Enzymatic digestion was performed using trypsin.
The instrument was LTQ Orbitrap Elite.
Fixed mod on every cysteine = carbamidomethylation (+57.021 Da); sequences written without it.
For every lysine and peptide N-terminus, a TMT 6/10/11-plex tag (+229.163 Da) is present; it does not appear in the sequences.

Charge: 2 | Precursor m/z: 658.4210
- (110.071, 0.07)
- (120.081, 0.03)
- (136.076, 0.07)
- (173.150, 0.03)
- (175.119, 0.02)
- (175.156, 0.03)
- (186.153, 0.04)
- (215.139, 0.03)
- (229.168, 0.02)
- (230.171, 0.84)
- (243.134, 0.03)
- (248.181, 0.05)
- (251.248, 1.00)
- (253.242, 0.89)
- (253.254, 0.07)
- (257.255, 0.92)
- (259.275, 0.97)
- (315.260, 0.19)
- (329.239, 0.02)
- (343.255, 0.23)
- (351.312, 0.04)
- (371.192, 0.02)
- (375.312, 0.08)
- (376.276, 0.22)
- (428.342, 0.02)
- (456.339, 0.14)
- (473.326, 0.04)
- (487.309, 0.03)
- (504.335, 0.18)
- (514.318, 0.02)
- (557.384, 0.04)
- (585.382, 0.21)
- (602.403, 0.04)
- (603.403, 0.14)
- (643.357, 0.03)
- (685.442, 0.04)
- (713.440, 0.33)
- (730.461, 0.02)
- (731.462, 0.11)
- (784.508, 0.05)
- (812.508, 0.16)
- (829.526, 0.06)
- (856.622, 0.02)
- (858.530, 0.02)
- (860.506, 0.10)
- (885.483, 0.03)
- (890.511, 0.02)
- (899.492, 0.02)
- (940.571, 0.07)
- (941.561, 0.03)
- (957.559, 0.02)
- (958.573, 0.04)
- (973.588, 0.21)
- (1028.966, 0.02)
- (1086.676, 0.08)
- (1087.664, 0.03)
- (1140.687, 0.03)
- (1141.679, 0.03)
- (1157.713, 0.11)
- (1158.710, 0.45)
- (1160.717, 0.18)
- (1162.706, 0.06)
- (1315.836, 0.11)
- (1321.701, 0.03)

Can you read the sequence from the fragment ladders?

The neutral mass of the precursor (m/z 658.4210, 2+) is 1314.827 Da.

y ladder from the C-terminus, baseline water + proton = 19.018:
y1 376.276: +357.258 = K(+229.16)
y2 504.335: +128.059 = Q
y3 603.403: +99.068 = V
y4 731.462: +128.059 = Q
y5 860.506: +129.044 = E
y6 973.588: +113.082 = L/I
MH+ exceeds the last y ion by 342.25, corresponding to L/I with the terminal +229.16

From a start of one proton (1.007), the b ions read from the N-terminal end:
b1 343.255: +342.248 = L/I with the terminal +229.16
b2 456.339: +113.084 = L/I
b3 585.382: +129.043 = E
b4 713.440: +128.058 = Q
b5 812.508: +99.068 = V
b6 940.571: +128.063 = Q
From the last b ion to the whole peptide (MH+, less water): 357.25 = K(+229.16)

Record: peptide LLEQVQK, matched; mass 1314.828 Da, calculated. The steps do not tell L from I, so the letters chosen there are not shown by the ladders.

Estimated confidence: 99%
Matched peaks: 376.276 is y1; 504.335 is y2; 603.403 is y3; 731.462 is y4; 860.506 is y5; 973.588 is y6; 343.255 is b1; 456.339 is b2; 585.382 is b3; 713.440 is b4; 812.508 is b5; 940.571 is b6; 487.309 is y2-NH3; 315.260 is a1; 428.342 is a2; 557.384 is a3; 685.442 is a4; 784.508 is a5; 1315.836 is parent; 371.192 is LEQ internal; 230.171 is tag ion